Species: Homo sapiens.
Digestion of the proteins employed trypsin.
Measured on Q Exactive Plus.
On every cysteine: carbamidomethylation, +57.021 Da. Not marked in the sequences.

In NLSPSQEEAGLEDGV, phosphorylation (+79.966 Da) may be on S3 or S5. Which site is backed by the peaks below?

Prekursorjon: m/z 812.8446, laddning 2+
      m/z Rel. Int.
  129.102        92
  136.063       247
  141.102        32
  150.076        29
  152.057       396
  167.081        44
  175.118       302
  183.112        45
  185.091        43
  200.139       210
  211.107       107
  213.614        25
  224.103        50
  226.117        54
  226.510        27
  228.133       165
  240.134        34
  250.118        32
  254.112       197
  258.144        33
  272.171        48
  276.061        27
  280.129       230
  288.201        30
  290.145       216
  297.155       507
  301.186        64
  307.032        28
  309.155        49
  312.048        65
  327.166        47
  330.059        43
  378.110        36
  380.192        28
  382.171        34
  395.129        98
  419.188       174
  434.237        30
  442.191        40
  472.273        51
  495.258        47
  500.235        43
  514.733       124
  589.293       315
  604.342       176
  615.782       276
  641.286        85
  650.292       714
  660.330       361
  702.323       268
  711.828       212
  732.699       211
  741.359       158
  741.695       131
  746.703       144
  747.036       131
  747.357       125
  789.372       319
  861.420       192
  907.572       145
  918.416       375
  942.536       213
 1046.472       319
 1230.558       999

The fragment evidence, b3 at 395.129 and y12 at 1230.558, agrees with S3 but not with S5. The site is S3, that is, NLS(+79.97)PSQEEAGLEDGV.

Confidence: 0.90
Ions assigned:
200.139 a2
211.107 b2-NH3
228.133 b2
297.155 b3-H3PO4
378.110 b3-NH3
395.129 b3
419.188 y4
589.293 y6
660.330 y7
789.372 y8
918.416 y9
1046.472 y10
1230.558 y12